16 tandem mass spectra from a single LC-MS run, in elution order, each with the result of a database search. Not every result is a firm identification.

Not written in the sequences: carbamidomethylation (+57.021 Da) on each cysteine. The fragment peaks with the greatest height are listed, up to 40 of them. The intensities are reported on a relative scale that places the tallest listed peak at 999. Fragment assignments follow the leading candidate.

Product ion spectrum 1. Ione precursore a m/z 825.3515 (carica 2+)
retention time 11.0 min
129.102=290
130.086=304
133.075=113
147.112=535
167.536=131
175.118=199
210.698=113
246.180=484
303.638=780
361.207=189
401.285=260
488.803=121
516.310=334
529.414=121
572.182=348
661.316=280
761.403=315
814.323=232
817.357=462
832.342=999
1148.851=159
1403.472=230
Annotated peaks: y1 +K = 147.112, y2 +V = 246.180, y3 +D = 361.207, y7 = 817.357, b7 = 832.342, y1-H2O = 129.102, y1-NH3 = 130.086, b7-H2O = 814.323, PEDDD internal = 572.182
Leading candidate: ESRQESDPEDDDVK with an M+1 precursor
P(correct): 90%
Chemical formula: C64H101N19O32
Monoisotopic mass: 1647.6860 Da
Matched intensity: 55%
Bonds covered: 4 of 13
Protein: Pinin (PNN, Q9H307)
Stretches of unproven order: E1-D7, P8-D11

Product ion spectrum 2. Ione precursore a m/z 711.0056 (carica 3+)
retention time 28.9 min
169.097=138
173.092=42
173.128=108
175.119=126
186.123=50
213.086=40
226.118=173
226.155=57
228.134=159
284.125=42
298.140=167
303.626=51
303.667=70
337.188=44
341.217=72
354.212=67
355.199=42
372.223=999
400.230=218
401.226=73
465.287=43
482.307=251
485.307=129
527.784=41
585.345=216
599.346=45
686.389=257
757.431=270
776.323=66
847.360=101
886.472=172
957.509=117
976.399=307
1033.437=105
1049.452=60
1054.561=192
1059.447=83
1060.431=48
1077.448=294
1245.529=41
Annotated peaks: no ion series assigned
Leading candidate: unknown

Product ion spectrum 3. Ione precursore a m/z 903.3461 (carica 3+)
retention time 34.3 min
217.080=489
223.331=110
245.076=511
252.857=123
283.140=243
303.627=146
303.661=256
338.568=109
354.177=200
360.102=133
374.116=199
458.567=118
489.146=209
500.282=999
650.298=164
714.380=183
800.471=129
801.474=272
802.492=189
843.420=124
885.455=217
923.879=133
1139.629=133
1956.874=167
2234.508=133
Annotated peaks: y5 = 500.282, y7 +DV = 714.380, y8 +E = 843.420, b2 +DE = 245.076, b3 +D = 360.102, b4 +E = 489.146, a2 = 217.080, PGQ internal = 283.140, PGQA internal = 354.177, EDE internal = 374.116
Leading candidate: DEDEEDEEDKEEDEEEDVPGQAK
P(correct): 90%
Chemical formula: C106H158N26O57
Monoisotopic mass: 2707.0264 Da
Mass error: -3.7 ppm
Matched intensity: 58%
Bonds covered: 6 of 22
Stretches of unproven order: D1-E2, E5-E15, D17-V18, P19-K23

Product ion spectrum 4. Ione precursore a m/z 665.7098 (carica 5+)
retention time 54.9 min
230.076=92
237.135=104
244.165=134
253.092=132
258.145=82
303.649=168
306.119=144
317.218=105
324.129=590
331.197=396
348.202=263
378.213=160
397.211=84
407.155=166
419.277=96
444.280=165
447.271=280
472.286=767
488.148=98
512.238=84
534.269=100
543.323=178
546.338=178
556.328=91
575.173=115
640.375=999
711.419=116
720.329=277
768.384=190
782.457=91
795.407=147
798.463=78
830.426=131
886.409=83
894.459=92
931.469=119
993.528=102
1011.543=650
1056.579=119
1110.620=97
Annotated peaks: y4 = 472.286, y5 +A = 543.323, y6 +P = 640.375, y7 +A = 711.419, y8 +A = 782.457, b3 +AHD = 324.129, b5 +PL = 534.269, b7 +AD = 720.329, b3-H2O = 306.119, ND internal = 230.076, HD internal = 253.092
Leading candidate: AHDPLADVSNDLGHSGRDCEHGEAAAPAPTVR with an M+2 precursor
P(correct): 85%
Chemical formula: C136H212N46O50S
Monoisotopic mass: 3321.5181 Da
Matched intensity: 43%
Bonds covered: 8 of 31
Protein: RNA polymerase II elongation factor ELL (ELL, P55199)
Stretches of unproven order: A1-D3, P4-L5, A6-D7, V8-A24, P29-R32

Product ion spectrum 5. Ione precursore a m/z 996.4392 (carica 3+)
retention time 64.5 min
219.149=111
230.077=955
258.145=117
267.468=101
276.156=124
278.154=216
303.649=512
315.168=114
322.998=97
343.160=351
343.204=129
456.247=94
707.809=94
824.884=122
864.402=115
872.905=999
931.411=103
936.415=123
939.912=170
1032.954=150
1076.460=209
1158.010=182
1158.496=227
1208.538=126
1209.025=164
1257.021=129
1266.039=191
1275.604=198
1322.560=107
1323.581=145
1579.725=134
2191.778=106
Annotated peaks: y2 +EK = 276.156, y12 = 1275.604, y18(2+) = 939.912, y20(2+) +AD = 1032.954, y21(2+) +S = 1076.460, y22(2+) +Y = 1158.010, y23(2+) +T = 1208.538, y24(2+) +D = 1266.039, y25(2+) +L = 1322.560, b2 +DN = 230.077, b3 +L = 343.160, b4 +L = 456.247, y2-H2O = 258.145, y18-NH3(2+) = 931.411, y24-H2O(2+) = 1257.021, a3 = 315.168
Leading candidate: DNLLDTYSADQGDSSEGGTLARGEEEEK with an M+1 precursor
P(correct): 90%
Chemical formula: C120H188N34O55
Monoisotopic mass: 2985.2959 Da
Matched intensity: 49%
Bonds covered: 10 of 27
Protein: Sulfhydryl oxidase 2 (QSOX2, Q6ZRP7)
Stretches of unproven order: D1-N2, A9-D10, Q11-E16, G17-E26, E27-K28

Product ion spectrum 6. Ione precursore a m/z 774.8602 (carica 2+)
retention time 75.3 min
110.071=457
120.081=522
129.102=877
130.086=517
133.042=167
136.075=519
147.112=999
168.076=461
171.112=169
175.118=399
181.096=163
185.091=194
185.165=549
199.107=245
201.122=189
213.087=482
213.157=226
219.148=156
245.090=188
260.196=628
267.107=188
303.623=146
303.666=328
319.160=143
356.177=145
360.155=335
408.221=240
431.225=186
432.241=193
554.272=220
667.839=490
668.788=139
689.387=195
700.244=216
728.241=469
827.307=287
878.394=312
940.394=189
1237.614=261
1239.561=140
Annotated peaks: y1 +K = 147.112, y2 +I = 260.196, b2 +FN[Ammonia-loss] = 245.090, b6 = 728.241, b7 +V = 827.307, b8 +L = 940.394, y1-H2O = 129.102, y1-NH3 = 130.086, a6 = 700.244, imm H = 110.071, imm F = 120.081, imm C(cam) = 133.042, imm Y = 136.075
Leading candidate: FN[Ammonia-loss]ECGHVLYADIK
P(correct): 70%

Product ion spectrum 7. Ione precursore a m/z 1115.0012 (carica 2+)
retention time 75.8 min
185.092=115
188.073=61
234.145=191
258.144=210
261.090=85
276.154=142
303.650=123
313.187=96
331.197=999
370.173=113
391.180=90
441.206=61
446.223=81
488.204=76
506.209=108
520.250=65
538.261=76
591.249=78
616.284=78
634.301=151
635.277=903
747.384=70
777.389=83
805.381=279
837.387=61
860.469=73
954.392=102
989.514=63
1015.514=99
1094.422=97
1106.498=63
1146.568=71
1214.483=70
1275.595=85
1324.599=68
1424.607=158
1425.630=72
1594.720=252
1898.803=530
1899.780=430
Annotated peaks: y2 +SK = 234.145, y3 +P = 331.197, y4 +D = 446.223, y8 = 954.392, y10 +ME = 1214.483, y12 +PI = 1424.607, y14 +GL = 1594.720, b4 = 520.250, b5 +N[Deamidated] = 635.277, b7 +GL = 805.381, b9 +PI = 1015.514, b10 +M = 1146.568, b11 +E = 1275.595, b16 = 1898.803, y3-H2O = 313.187, a7 = 777.389, p-NH3(2+) = 1106.498, PS internal = 185.092, ME internal = 261.090
Leading candidate: YREAN[Deamidated]GLPIMESNCFDPSK
P(correct): 99%
Chemical formula: C95H145N25O33S2
Monoisotopic mass: 2227.9878 Da
Mass error: +0.0 ppm
Matched intensity: 65%
Bonds covered: 9 of 18
Protein: NADH dehydrogenase [ubiquinone] 1 beta subcomplex subunit 11, mitochondrial (NDUFB11, Q9NX14)
Stretches of unproven order: Y1-A4, G6-L7, P8-I9, S12-F15, S18-K19

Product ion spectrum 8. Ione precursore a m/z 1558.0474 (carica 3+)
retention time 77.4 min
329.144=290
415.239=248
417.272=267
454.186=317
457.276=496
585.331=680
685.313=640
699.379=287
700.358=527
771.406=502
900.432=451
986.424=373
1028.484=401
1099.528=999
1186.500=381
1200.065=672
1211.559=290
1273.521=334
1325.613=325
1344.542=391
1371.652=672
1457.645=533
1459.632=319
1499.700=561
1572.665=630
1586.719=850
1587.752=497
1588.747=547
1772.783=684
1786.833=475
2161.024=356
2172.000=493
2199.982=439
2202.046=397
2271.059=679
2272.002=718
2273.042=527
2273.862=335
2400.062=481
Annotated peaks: y14(2+) = 900.432, y39(2+) = 2271.059, b20(2+) = 1099.528
Leading candidate: QLCAEHGISPEGIVEEFATEGTDRKDVFFYQADDEHYIPR with an M+3 precursor
P(correct): 25%
Lower-ranked matches: QLCAEHGISPEGIVEEFATEGTDRKDVFFYQ[Deamidated]ADDEHYIPR with an M+2 precursor (confidence 15%); Q[Deamidated]LCAEHGISPEGIVEEFATEGTDRKDVFFYQADDEHYIPR with an M+2 precursor (confidence 15%)
Deamidation and a 13C precursor both add about 1 Da.

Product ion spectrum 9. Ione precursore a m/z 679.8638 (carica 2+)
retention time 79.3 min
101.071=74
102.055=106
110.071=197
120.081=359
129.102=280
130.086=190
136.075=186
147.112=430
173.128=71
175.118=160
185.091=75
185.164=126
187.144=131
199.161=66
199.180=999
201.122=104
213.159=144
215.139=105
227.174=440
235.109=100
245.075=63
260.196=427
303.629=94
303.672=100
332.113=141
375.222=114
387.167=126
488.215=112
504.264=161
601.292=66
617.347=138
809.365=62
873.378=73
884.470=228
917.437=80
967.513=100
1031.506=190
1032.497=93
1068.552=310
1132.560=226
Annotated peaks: y1 +K = 147.112, y2 +I = 260.196, y3 +D = 375.222, y4 +E = 504.264, y5 +I = 617.347, y8 +D[Dehydrated]GL = 884.470, y9 +M[Oxidation] = 1031.506, y10 +T = 1132.560, b2 +IL = 227.174, y1-H2O = 129.102, y1-NH3 = 130.086, y9-CH4SO = 967.513, y10-CH4SO = 1068.552, a2 = 199.180, LT-CO internal = 187.144, LT internal = 215.139, ED internal = 245.075, imm E = 102.055
Leading candidate: ILTM[Oxidation]D[Dehydrated]GLIEDIK
P(correct): 85%
Chemical formula: C60H103N13O20S
Monoisotopic mass: 1357.7163 Da
Mass error: -2.4 ppm
Matched intensity: 64%
Bonds covered: 8 of 11
Protein: Small ribosomal subunit protein bS21m (MRPS21, P82921)
Stretches of unproven order: D5-L7

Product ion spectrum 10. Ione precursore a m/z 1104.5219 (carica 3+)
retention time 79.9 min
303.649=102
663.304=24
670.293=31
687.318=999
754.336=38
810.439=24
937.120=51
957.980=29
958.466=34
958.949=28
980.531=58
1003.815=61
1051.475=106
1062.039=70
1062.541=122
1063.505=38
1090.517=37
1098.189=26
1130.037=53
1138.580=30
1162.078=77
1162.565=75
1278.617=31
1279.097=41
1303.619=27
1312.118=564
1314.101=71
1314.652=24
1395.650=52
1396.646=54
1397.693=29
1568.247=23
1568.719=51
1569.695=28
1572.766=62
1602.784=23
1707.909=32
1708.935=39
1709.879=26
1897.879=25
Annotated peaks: y5 = 687.318, y12 = 1395.650, y21(2+) = 1130.037, y24(2+) +PAE = 1278.617, b8 = 754.336, b11 +PAE = 1051.475, b20(2+) = 957.980, b27(2+) = 1312.118, b31(2+) = 1568.247, y5-NH3 = 670.293, b20-NH3 = 1897.879, b27-NH3(2+) = 1303.619, p-NH3(3+) = 1098.189, y12+i = 1396.646
Leading candidate: AGGDAEPRPAEPPAWAGGARPGPGVWDPNWDR with an M+2 precursor
P(correct): 60%

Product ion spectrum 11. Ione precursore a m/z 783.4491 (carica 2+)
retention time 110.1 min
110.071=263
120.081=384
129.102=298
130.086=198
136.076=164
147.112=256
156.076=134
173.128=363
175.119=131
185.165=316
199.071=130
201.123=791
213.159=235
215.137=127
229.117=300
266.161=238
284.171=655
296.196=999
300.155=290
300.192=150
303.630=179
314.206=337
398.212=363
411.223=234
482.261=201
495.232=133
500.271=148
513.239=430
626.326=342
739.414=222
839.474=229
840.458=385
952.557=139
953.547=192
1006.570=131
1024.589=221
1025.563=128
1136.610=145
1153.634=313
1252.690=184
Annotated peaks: y1 +K = 147.112, y2 +H = 284.171, y3 +N = 398.212, y4 +N[Deamidated] = 513.239, y5 +L = 626.326, y6 +L = 739.414, y7 +T = 840.458, y8 +L = 953.547, y9 +A = 1024.589, y10 +E = 1153.634, y11 +V = 1252.690, b2 +IS = 201.123, b3 +I = 314.206, y1-H2O = 129.102, y1-NH3 = 130.086, y2-H2O = 266.161, y4-H2O = 495.232, y9-H2O = 1006.570, y10-NH3 = 1136.610, b3-H2O = 296.196, a2 = 173.128, IV-CO internal = 185.165, IV internal = 213.159, LT internal = 215.137, VE internal = 229.117, VEA internal = 300.155, SIV internal = 300.192, imm H = 110.071
Leading candidate: ISIVEALTLLN[Deamidated]NHK
P(correct): 55%
Lower-ranked matches: ISIVEALTLLNN[Deamidated]HK (confidence 40%)
Same sequence; the site is what is uncertain.
Protein: NADH dehydrogenase [ubiquinone] 1 alpha subcomplex assembly factor 4 (NDUFAF4, Q9P032)

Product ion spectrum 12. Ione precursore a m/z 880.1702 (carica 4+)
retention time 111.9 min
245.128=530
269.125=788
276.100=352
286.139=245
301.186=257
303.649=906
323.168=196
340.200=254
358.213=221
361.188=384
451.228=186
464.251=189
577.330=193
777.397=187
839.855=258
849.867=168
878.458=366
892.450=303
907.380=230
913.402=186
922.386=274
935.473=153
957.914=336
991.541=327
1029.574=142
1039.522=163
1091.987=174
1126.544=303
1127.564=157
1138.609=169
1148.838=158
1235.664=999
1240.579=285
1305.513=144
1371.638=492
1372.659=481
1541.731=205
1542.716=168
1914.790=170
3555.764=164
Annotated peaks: y3 +GPK = 301.186, y4 +Y = 464.251, y5 +L = 577.330, y8 +TEA = 878.458, y9 +I = 991.541, y10 +F = 1138.609, y11 +P = 1235.664, b8 = 907.380, b16(2+) = 922.386, b17 +A = 1914.790, b17(2+) = 957.914, b20(2+) +PNG = 1091.987, b15-H2O(2+) = 839.855, b16-H2O(2+) = 913.402, PNG internal = 269.125, PFI internal = 358.213
Leading candidate: NFNAGHEHPDQNSFTFAPNGVPFITEALYGPK with an M+1 precursor
P(correct): 80%
Lower-ranked matches: NFNAGHEHPDQNSFTFAPN[Deamidated]GVPFITEALYGPK (confidence 10%)
Deamidation and a 13C precursor both add about 1 Da.
Protein: Dermatan-sulfate epimerase (DSE, Q9UL01)

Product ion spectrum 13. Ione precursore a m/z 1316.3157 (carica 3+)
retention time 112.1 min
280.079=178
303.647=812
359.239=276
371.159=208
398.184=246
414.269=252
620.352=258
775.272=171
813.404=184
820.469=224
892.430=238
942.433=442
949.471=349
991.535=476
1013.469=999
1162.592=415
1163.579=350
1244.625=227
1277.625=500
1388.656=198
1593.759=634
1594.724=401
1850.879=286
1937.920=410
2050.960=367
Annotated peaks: y3 +ALR = 359.239, y5 +NF = 620.352, y7 +SI = 820.469, y10 +GGG = 991.535, y12 +GN[Deamidated] = 1163.579, y13 +N = 1277.625, y16 +STQ = 1593.759, y19 +GSL = 1850.879, y20 +S = 1937.920, b3 +M[Oxidation]HI = 398.184, b7 = 813.404, b8 +E = 942.433, b9 +A = 1013.469, b17(2+) = 892.430, y14-NH3 = 1388.656, b9-CH4SO = 949.471, b15-NH3 = 1594.724
Leading candidate: M[Oxidation]HISQSIEAPLTATDTAILSGSLSTQNGN[Deamidated]GGGSINFALR
P(correct): 50%
Lower-ranked matches: M[Oxidation]HISQSIEAPLTATDTAILSGSLSTQN[Deamidated]GNGGGSINFALR (confidence 40%)
Same sequence; the site is what is uncertain.
Protein: DnaJ homolog subfamily C member 11 (DNAJC11, Q9NVH1)

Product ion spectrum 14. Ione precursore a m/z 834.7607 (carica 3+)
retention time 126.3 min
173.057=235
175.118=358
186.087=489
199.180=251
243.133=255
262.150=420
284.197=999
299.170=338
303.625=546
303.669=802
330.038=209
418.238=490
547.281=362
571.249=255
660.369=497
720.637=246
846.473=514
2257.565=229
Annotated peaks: y1 +R = 175.118, y2 +S = 262.150, y4 +GV = 418.238, y5 +E = 547.281, y6 +I = 660.369, y8 +SV = 846.473, b3 +GLI = 284.197, IE internal = 243.133, PMENV internal = 571.249
Leading candidate: GLIVPMENVATIADCASVIEGVSR with an M+1 precursor
P(correct): 85%
Chemical formula: C106H181N29O36S2
Monoisotopic mass: 2500.2665 Da
Matched intensity: 55%
Bonds covered: 7 of 23
Protein: BTB/POZ domain-containing protein 9 (BTBD9, Q96Q07)
Stretches of unproven order: G1-I3, V4-A16, S17-V18, G21-V22

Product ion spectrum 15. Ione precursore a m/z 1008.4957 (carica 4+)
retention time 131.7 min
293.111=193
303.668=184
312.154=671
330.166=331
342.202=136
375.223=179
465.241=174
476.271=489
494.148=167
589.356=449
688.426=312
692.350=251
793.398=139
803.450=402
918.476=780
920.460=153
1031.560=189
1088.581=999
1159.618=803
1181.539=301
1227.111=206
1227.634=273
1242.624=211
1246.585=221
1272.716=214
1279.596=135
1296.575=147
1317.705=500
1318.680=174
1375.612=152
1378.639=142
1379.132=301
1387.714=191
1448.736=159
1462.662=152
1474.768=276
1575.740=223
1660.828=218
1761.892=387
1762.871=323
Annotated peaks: y3 +DLK = 375.223, y4 +T = 476.271, y5 +I = 589.356, y6 +V = 688.426, y7 +D = 803.450, y8 +D = 918.476, y9 +L = 1031.560, y10 +G = 1088.581, y11 +A = 1159.618, y12 +I = 1272.716, y13 +D = 1387.714, y14 +S = 1474.768, y15 +W = 1660.828, y16 +T = 1761.892, y22(2+) = 1227.111, b3 +LSE = 330.166, b14 = 1575.740, b24(2+) = 1378.639, b3-H2O = 312.154, EY internal = 293.111, PLNMHV internal = 692.350, b24(2+)+i = 1379.132
Leading candidate: LSEYEM[Oxidation]SIAAHLVDPLNMHVTWSDIAGLDDVITDLK with an M+3 precursor
P(correct): 85%
Chemical formula: C178H279N43O59S2
Monoisotopic mass: 4026.9595 Da
Matched intensity: 69%
Bonds covered: 16 of 35
Protein: Outer mitochondrial transmembrane helix translocase (ATAD1, Q8NBU5)
Stretches of unproven order: L1-E3, Y4-D14, P15-V20, D34-K36

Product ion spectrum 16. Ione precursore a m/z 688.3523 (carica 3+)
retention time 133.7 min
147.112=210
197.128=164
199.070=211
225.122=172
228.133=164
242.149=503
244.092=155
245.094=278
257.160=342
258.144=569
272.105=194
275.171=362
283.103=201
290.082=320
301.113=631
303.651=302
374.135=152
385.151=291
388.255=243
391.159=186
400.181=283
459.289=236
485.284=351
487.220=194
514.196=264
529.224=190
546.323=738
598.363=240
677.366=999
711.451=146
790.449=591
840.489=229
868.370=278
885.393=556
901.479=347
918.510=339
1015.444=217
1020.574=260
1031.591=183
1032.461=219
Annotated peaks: y1 +K = 147.112, y2 +Q = 275.171, y3 +I = 388.255, y4 +A = 459.289, y5 +S = 546.323, y6 +M = 677.366, y7 +L = 790.449, y8 +Q = 918.510, y9 +L = 1031.591, b3 +N[Deamidated]GQ = 301.113, b4 +V = 400.181, b5 +E = 529.224, b8 +LNE = 885.393, b9 +F = 1032.461, y2-H2O = 257.160, y2-NH3 = 258.144, y8-NH3 = 901.479, b3-H2O = 283.103, b8-NH3 = 868.370, b9-NH3 = 1015.444, QV internal = 228.133, LQ internal = 242.149, NE internal = 244.092, NEF internal = 391.159
Leading candidate: N[Deamidated]GQVELNEFLQLMSAIQK
P(correct): 95%
Chemical formula: C90H147N23O30S
Monoisotopic mass: 2062.0405 Da
Mass error: -2.6 ppm
Matched intensity: 70%
Bonds covered: 13 of 17
Protein: Glycerol-3-phosphate dehydrogenase, mitochondrial (GPD2, P43304)
Stretches of unproven order: N1-Q3, L6-E8

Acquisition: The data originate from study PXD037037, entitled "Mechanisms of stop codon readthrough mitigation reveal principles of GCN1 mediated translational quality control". Species in the dataset: Caenorhabditis elegans and Homo sapiens. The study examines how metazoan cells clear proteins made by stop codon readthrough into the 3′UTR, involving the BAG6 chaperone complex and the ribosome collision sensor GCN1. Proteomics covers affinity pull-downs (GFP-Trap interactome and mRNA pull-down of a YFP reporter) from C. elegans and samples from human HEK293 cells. Cleavage enzyme: trypsin. Spectra from Q Exactive HF, fragmentation method HCD.